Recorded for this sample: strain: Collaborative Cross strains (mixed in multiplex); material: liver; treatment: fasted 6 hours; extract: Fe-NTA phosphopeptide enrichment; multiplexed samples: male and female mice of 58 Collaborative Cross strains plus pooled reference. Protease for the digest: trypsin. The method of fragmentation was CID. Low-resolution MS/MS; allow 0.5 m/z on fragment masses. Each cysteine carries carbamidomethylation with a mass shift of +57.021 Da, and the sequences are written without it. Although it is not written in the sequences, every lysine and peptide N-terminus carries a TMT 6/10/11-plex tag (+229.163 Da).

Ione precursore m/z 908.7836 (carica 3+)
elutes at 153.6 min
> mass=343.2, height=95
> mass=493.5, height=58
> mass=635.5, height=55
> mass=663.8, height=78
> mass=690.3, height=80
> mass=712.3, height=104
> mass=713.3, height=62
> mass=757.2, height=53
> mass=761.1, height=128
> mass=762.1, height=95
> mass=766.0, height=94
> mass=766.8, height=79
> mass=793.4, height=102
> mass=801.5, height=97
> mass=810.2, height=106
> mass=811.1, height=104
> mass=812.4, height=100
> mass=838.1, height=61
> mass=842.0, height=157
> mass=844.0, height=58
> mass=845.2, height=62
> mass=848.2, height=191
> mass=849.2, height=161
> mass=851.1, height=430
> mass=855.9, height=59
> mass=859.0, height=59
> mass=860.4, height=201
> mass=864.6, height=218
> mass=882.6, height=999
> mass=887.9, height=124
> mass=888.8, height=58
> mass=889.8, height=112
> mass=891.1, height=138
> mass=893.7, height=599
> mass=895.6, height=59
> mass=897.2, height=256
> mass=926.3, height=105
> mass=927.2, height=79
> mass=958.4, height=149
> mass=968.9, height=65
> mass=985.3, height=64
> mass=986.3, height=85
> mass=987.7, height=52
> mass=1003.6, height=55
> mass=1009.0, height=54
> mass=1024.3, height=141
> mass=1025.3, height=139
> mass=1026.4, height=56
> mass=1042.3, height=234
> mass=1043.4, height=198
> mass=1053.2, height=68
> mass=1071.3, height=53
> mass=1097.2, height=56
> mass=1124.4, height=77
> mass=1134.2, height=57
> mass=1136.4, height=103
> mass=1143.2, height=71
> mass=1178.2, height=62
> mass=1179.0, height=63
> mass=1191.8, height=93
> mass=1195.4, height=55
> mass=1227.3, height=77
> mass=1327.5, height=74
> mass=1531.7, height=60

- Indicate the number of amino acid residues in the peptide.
  The peptide has 24 residues.

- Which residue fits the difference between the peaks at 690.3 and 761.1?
  That is a gap of 70.8, so it matches alanine (A) (residue mass 71.0).

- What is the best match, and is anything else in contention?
  GS(ph)LQDVDVAGFGNLGHSASFLAPR
Est. probability: 99%
Next best: none found

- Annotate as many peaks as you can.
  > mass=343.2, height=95 none
> mass=493.5, height=58 none
> mass=635.5, height=55 none
> mass=663.8, height=78 y13²⁺
> mass=690.3, height=80 y6
> mass=712.3, height=104 b5-H3PO4
> mass=713.3, height=62 b5-H3PO4 iso1
> mass=757.2, height=53 none
> mass=761.1, height=128 y7
> mass=762.1, height=95 none
> mass=766.0, height=94 y15²⁺
> mass=766.8, height=79 none
> mass=793.4, height=102 none
> mass=801.5, height=97 y16²⁺
> mass=810.2, height=106 b5
> mass=811.1, height=104 none
> mass=812.4, height=100 none
> mass=838.1, height=61 none
> mass=842.0, height=157 b14²⁺ or y17-H2O²⁺
> mass=844.0, height=58 none
> mass=845.2, height=62 none
> mass=848.2, height=191 y8
> mass=849.2, height=161 none
> mass=851.1, height=430 y17²⁺
> mass=855.9, height=59 none
> mass=859.0, height=59 none
> mass=860.4, height=201 none
> mass=864.6, height=218 none
> mass=882.6, height=999 none
> mass=887.9, height=124 none
> mass=888.8, height=58 none
> mass=889.8, height=112 b16-H3PO4²⁺
> mass=891.1, height=138 none
> mass=893.7, height=599 none
> mass=895.6, height=59 none
> mass=897.2, height=256 none
> mass=926.3, height=105 b7-H3PO4
> mass=927.2, height=79 b7-H3PO4 iso1
> mass=958.4, height=149 y19²⁺
> mass=968.9, height=65 b18-H3PO4²⁺
> mass=985.3, height=64 y9
> mass=986.3, height=85 none
> mass=987.7, height=52 none
> mass=1003.6, height=55 none
> mass=1009.0, height=54 none
> mass=1024.3, height=141 b7
> mass=1025.3, height=139 none
> mass=1026.4, height=56 none
> mass=1042.3, height=234 y10
> mass=1043.4, height=198 none
> mass=1053.2, height=68 none
> mass=1071.3, height=53 none
> mass=1097.2, height=56 none
> mass=1124.4, height=77 none
> mass=1134.2, height=57 none
> mass=1136.4, height=103 y22²⁺
> mass=1143.2, height=71 none
> mass=1178.2, height=62 b22-H3PO4²⁺
> mass=1179.0, height=63 none
> mass=1191.8, height=93 b21²⁺
> mass=1195.4, height=55 none
> mass=1227.3, height=77 none
> mass=1327.5, height=74 none
> mass=1531.7, height=60 none